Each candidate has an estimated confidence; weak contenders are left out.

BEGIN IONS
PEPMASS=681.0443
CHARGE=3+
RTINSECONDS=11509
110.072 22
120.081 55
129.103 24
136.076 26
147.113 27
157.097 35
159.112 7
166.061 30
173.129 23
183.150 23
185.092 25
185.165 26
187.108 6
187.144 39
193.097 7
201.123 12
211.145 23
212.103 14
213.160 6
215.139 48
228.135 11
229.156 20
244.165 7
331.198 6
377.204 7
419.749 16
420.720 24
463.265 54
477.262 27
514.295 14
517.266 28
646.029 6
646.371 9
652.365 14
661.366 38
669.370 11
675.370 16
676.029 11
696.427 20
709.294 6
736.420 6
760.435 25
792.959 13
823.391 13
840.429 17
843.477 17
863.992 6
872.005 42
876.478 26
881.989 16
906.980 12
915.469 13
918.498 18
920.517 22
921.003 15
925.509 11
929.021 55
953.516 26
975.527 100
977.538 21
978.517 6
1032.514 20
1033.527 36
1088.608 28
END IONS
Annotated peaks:
mz,ion
229.156,y2 +PI
514.295,y4 +RE
661.366,y5 +F
760.435,y6 +V
918.498,y8 +GT
975.527,y9 +G
1088.608,y10 +L
736.420,y13^2+ +RNI
792.959,y14^2+ +I
843.477,y15^2+ +T
872.005,y16^2+ +G
929.021,y17^2+ +N
977.538,y18^2+ +P
185.092,b2 +SP
840.429,b8
420.720,b8^2+
953.516,b9 +I
477.262,b9^2+
906.980,b17^2+
211.145,y2-H2O
920.517,y17-NH3^2+
157.097,a2
675.370,p-NH3^3+
173.129,internal-TV-CO
187.144,internal-TI-CO
201.123,internal-TV
212.103,internal-PN
215.139,internal-TI
228.135,internal-NI
120.081,immonium F
Suggested sequence: SPNGTIRNILGGTVFREPI
Estimated confidence: 0.99
PTMs: none; Formula: C90H149N27O27; Error: -0.3 ppm; Intensity explained: 60%; Bonds covered: 14 of 18; Organism: Homo sapiens

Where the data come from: Taxonomy: Homo sapiens. Sample details: method: Q Exactive, LC-MS/MS. Which fragmentation method? HCD.